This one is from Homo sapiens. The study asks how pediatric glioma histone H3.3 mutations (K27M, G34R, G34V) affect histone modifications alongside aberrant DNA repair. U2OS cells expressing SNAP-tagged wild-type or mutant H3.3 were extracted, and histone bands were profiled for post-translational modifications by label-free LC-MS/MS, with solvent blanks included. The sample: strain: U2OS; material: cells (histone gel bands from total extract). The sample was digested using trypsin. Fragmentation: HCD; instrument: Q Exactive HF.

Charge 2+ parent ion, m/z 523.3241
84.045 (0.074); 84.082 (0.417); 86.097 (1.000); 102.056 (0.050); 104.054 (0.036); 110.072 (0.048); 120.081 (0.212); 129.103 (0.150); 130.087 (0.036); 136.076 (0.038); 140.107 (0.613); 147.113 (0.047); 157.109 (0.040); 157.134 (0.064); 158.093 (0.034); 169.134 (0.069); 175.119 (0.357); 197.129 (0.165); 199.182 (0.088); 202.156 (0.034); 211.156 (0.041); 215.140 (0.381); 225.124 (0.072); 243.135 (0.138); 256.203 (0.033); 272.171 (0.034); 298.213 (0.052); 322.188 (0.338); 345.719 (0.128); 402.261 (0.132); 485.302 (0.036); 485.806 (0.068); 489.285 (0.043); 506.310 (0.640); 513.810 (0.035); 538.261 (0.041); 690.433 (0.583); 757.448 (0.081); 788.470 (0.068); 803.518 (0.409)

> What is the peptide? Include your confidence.
ELLK[Propionyl]K[Propionyl]FR
ID confidence: fairly high

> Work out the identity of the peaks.
175.119 y1 +R; 322.188 y2 +F; 506.310 y3 +K[Propionyl]; 690.433 y4 +K[Propionyl]; 345.719 y4(2+); 803.518 y5 +L; 402.261 y5(2+); 243.135 b2 +EL; 157.109 y1-H2O; 158.093 y1-NH3; 489.285 y3-NH3; 225.124 b2-H2O; 102.056 a1; 215.140 a2; 298.213 int LK[Propionyl]; 84.045 Imm-E-H2O; 86.097 Imm-L/I; 120.081 Imm-F

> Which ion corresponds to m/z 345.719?
Ion: y4(2+). m/z: 345.719. Corresponds to the last 4 residues (KKFR), charge 2+.

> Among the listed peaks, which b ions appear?
b2.

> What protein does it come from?
Procollagen-lysine,2-oxoglutarate 5-dioxygenase 1 (PLOD1, Q02809), residues 112 to 118.